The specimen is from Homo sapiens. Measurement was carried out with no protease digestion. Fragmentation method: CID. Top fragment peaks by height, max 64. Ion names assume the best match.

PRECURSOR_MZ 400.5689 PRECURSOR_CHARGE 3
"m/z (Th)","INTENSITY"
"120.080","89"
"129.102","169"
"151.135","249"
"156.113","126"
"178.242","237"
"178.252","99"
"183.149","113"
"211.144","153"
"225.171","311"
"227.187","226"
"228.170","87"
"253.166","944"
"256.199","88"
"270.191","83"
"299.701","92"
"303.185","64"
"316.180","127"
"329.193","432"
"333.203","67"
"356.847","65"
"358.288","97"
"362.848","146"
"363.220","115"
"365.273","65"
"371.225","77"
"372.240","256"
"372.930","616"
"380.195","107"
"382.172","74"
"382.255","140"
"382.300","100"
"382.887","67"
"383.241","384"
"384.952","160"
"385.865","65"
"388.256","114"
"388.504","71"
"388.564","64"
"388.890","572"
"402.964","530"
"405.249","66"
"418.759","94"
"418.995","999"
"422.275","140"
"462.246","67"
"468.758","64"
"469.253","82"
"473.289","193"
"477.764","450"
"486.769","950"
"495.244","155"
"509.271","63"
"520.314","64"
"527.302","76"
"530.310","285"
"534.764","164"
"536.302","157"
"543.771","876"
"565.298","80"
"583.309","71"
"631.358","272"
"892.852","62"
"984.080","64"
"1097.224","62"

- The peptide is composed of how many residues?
  It contains 10 residues.

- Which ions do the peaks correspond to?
  - y3 +HVK, 383.241
- y4 +F, 530.310
- y5 +T, 631.358
- y5++, 316.180
- y8++ +PPF, 486.769
- y9++ +V, 536.302
- b2 +KV, 228.170
- b4 +PP, 422.275
- b8++, 477.764
- b9++ +V, 527.302
- y1-H2O, 129.102
- b2-NH3, 211.144
- b4-NH3, 405.249
- b8-H2O++, 468.758
- b8-NH3++, 469.253
- immonium F, 120.080

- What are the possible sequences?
  KVPPFTFHVK
Estimated confidence: near certain, 99%
Close rivals: -

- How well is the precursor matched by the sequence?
  The mass error is -1.2 ppm, as the calculated m/z is 400.5694.